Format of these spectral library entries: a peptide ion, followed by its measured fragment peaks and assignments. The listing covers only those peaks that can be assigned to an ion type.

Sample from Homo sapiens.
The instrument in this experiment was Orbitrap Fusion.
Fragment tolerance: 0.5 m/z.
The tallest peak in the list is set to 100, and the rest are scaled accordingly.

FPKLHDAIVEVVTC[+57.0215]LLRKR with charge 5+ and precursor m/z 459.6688
175.16	21 (y1)
217.08	4 (a2)
369.82	19 (b6²⁺)
405.27	21 (b7²⁺)
461.88	31 (b8²⁺)
474.03	100 (y7²⁺)
511.51	24 (b9²⁺)
523.45	62 (y8²⁺)
573.24	13 (y9²⁺)
575.97	11 (b10²⁺)
625.45	4 (b11²⁺)
637.48	5 (y10²⁺)
809.45	4 (b7)
Confidence: 99%

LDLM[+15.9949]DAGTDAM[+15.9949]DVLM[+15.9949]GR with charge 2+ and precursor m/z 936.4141
175.11	27 (y1)
201.18	49 (a2)
229.16	100 (b2)
232.18	65 (y2)
342.22	51 (b3)
379.22	67 (y3)
463.18	26 (y8²⁺)
492.27	94 (y4)
591.36	86 (y5)
706.43	68 (y6)
1530.62	37 (y14)
Confidence: 99%